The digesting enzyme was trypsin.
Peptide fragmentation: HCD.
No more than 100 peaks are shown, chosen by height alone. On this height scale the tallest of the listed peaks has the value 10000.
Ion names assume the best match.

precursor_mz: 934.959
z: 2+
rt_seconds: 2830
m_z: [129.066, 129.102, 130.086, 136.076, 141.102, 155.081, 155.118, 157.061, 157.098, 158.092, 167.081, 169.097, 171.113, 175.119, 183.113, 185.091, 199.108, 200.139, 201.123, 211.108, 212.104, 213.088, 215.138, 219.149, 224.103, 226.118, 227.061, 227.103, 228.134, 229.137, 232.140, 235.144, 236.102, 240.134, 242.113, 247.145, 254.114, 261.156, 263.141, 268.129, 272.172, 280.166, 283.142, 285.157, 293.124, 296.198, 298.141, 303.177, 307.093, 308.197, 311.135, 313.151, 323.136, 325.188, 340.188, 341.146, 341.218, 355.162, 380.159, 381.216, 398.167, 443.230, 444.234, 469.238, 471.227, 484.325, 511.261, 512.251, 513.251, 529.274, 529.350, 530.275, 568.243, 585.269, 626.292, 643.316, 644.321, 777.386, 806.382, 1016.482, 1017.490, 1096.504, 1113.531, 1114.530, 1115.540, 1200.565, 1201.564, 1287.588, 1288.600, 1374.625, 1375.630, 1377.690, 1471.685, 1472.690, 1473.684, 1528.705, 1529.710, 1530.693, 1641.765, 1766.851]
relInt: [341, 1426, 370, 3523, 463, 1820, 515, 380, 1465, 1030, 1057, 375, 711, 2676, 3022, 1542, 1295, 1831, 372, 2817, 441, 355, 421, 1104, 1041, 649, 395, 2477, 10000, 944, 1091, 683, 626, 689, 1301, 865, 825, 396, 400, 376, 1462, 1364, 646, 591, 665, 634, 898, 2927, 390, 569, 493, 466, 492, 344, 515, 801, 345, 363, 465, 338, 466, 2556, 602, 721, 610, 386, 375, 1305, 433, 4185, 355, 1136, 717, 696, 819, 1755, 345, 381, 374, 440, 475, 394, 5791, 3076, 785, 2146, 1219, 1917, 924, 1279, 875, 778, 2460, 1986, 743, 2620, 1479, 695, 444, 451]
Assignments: y1 +R at 175.119, y2 +G at 232.140, y3 +A at 303.177, y5 +PE at 529.274, y6 +N at 643.316, y7 +Y at 806.382, y9 +D[-18.0106]I at 1016.482, y10 +P at 1113.531, y11 +S at 1200.565, y12 +S at 1287.588, y13 +S at 1374.625, y14 +P at 1471.685, y15 +G at 1528.705, b2 +LN at 228.134, b3 +I at 341.218, y1-NH3 at 158.092, y5-H2O at 511.261, y5-NH3 at 512.251, y6-NH3 at 626.292, y10-NH3 at 1096.504, b2-NH3 at 211.108, b4-NH3 at 381.216, a2 at 200.139, internal-AG at 129.066, internal-GP at 155.081, internal-PS-CO at 157.098, internal-PS-H2O at 167.081, internal-IG at 171.113, internal-PS at 185.091, internal-PE-CO at 199.108, internal-NP at 212.104, internal-GPS-H2O at 224.103, internal-PE at 227.103, internal-GPS at 242.113, internal-NIG at 285.157, internal-PEA at 298.141, internal-NPE-H2O at 323.136, internal-NPE at 341.146, internal-PEAG at 355.162, internal-PD[-18.0106]IY at 471.227, internal-PD[-18.0106]IYN at 585.269, Y immonium at 136.076, b2 13C at 229.137, y5-NH3 13C at 513.251, y5 13C at 530.275, y6 13C at 644.321, y9 13C at 1017.490, y10 13C at 1114.530, y10 13C2 at 1115.540, y11 13C at 1201.564, y12 13C at 1288.600, y13 13C at 1375.630, y14 13C at 1472.690, y14 13C2 at 1473.684, y15 13C at 1529.710
Top hit: LNIGPSSSPD[-18.0106]IYNPEAGR (prob. 85%) / anything else (prob. 15%)
Modifications: dehydration on D10 | Formula: C81H125N23O28 | Calculated mass: 1867.9064 Da | Intensity explained: 73% | Bonds covered: 14 of 17 | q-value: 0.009